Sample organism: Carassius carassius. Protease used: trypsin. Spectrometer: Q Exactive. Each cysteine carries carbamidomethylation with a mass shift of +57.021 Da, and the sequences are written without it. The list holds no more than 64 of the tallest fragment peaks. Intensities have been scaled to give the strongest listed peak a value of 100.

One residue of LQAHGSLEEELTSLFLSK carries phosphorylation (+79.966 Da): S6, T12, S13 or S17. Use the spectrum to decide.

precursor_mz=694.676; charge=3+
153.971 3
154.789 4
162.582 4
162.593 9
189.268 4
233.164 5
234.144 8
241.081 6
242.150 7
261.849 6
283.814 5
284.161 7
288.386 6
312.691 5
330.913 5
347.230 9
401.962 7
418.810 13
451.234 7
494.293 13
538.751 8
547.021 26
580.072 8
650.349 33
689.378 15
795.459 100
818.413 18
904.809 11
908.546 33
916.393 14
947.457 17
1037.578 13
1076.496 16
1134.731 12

y7 at 795.459, y8 at 908.546 and b8 at 916.393 can be matched with the modification on S6, but not with it on T12. There is a fit between y7 at 795.459, y8 at 908.546 and b8 at 916.393 and S6, and none between y7 at 795.459, y8 at 908.546 and b8 at 916.393 and S13. Fits S6, not S17: y7 at 795.459, y8 at 908.546 and b8 at 916.393. Position of the modification: S6. Written out: LQAHGS[+79.9663]LEEELTSLFLSK.

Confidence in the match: confident
Labelled peaks: 234.14 = y2, 242.15 = b2, 347.23 = y3, 494.29 = y4, 538.75 = b10-H3PO4++, 689.38 = b7-H3PO4, 795.46 = y7, 818.41 = b8-H3PO4, 908.55 = y8, 916.39 = b8, 947.46 = b9-H3PO4, 1037.58 = y9, 1076.50 = b10-H3PO4